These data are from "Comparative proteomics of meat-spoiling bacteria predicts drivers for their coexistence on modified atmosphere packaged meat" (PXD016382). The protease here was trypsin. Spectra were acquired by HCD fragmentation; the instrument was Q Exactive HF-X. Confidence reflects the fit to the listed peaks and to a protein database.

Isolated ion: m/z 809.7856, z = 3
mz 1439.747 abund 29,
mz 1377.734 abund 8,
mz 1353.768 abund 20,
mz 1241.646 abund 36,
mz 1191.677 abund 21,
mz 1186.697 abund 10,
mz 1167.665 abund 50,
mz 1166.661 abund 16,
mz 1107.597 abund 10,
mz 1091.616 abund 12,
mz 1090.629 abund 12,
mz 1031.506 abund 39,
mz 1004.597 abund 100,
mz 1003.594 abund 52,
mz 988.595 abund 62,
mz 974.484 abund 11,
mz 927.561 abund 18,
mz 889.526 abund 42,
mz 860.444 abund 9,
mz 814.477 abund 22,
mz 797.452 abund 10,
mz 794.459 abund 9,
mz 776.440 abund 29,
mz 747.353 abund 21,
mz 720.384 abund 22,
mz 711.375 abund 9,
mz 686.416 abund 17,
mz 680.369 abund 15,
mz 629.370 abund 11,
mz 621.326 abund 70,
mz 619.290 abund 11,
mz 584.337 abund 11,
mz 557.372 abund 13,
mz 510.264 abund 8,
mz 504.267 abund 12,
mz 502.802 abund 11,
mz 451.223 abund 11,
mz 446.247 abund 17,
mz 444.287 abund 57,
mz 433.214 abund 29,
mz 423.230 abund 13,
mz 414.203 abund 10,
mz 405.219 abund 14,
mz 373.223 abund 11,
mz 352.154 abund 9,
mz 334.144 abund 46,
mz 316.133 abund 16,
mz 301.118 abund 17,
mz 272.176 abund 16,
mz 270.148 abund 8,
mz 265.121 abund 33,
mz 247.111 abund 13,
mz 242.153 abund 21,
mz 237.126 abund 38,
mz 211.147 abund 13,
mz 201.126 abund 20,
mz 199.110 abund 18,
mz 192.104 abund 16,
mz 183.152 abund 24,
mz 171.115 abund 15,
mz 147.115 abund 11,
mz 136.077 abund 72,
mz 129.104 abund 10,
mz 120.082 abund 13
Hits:
- KQTGTLFLVPTPIGNLQDMTPR (confidence 0.99)
Mods: none | Precursor mass error: +14.7 ppm | Intensity explained: 32% | Backbone bonds with an ion: 13 of 21 | Order taken from the database: K1-L6, P10-T11, P12-I13, P21-R22
What each peak is:
- 120.08: immonium F
- 272.18: y2
- 373.22: y3
- 504.27: y4
- 619.29: y5
- 621.33: y11(2+)
- 629.37: b6
- 711.38: y13-18(2+)
- 720.38: y13(2+)
- 747.35: y6
- 776.44: b7
- 860.44: y7
- 889.53: b8
- 974.48: y8
- 988.60: b9
- 1031.51: y9
- 1186.70: b11
- 1241.65: y11
- 1439.75: y13